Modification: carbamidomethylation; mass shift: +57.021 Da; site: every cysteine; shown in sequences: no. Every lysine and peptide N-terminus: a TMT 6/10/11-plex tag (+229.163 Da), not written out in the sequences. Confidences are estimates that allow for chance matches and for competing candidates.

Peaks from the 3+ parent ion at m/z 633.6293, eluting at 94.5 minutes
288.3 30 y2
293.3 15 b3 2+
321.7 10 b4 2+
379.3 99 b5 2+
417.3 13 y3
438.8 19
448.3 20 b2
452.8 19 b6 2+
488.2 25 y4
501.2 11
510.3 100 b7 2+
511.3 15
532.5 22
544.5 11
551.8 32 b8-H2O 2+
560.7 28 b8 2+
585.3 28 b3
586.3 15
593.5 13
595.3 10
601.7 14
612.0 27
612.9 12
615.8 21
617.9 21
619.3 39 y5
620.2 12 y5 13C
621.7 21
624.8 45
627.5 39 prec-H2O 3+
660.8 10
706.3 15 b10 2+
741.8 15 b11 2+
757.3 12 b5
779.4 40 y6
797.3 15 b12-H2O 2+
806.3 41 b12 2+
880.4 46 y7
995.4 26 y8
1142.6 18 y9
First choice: AFHGDFDTCMAQ[Deamidated]LR (confidence 99%)
Mods: deamidation on Q12
Molecular formula: C79[13C]4H124N21[15N]O25S2
Intensity explained: 72%
Bonds covered: 11 of 13
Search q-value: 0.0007
Protein match: Lysine--tRNA ligase (PAPYR_3512, A0ABQ8UMQ7)
Location: 172-185
Order taken from the database: A1-F2, L13-R14

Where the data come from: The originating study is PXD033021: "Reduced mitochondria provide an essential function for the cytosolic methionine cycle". The sample originates from Paratrimastix pyriformis. Experimental condition: material: cells; tmt channels: differential centrifugation subcellular fractions (LOPIT). Protein digestion was performed with trypsin. Acquired on Orbitrap Fusion with CID. Fragment masses are of low resolution, good to about 0.5 m/z.